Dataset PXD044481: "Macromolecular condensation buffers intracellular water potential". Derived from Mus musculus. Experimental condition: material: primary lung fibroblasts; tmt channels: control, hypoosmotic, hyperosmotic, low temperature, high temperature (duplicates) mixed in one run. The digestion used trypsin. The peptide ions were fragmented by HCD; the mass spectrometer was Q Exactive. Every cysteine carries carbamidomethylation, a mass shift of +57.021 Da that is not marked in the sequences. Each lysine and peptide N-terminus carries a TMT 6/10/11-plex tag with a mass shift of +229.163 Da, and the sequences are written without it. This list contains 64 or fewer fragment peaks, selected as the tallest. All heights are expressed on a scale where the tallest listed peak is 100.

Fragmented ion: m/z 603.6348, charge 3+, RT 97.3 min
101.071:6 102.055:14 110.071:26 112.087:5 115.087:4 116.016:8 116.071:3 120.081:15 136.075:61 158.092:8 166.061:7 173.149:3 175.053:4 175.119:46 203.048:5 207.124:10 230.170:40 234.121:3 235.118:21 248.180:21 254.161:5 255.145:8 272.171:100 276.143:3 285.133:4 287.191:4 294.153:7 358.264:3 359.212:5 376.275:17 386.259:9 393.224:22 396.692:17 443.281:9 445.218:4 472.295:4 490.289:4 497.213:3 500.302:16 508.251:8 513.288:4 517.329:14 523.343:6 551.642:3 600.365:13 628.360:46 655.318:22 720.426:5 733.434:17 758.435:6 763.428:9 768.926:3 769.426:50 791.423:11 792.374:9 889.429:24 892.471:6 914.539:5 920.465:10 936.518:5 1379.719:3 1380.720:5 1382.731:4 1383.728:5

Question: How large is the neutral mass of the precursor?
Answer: 1807.883 Da = 3 × (m/z − 1.00728).

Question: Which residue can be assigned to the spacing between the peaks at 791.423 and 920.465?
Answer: Difference 129.042, in line with glutamate (E) (residue mass 129.043).

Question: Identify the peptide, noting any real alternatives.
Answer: GVGGQYEPHFDFAR
Confidence: 99%
Also possible: none

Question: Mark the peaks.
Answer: 101.071 [imm Q], 102.055 [imm E], 110.071 [imm H], 112.087 [imm R-NH3], 120.081 [imm F], 136.075 [imm Y], 158.092 [y1-NH3], 175.119 [y1], 207.124 [int(PH-CO)], 230.170 [tag ion], 235.118 [int(PH)], 285.133 [int(HF)], 287.191 [b1], 358.264 [a2], 386.259 [b2], 393.224 [y3], 396.692 [y6 2+], 443.281 [b3], 445.218 [y7 2+], 497.213 [int(PHFD)], 500.302 [b4], 508.251 [y4], 600.365 [a5], 628.360 [b5], 655.318 [y5], 763.428 [a6], 791.423 [b6], 792.374 [y6], 889.429 [y7], 892.471 [a7], 920.465 [b7]

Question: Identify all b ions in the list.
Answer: b1, b2, b3, b4, b5, b6 and b7.

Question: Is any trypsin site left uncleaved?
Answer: Zero missed sites.

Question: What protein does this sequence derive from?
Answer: Prolyl 4-hydroxylase subunit alpha-1 (P4ha1, Q60715), residues 421 to 434.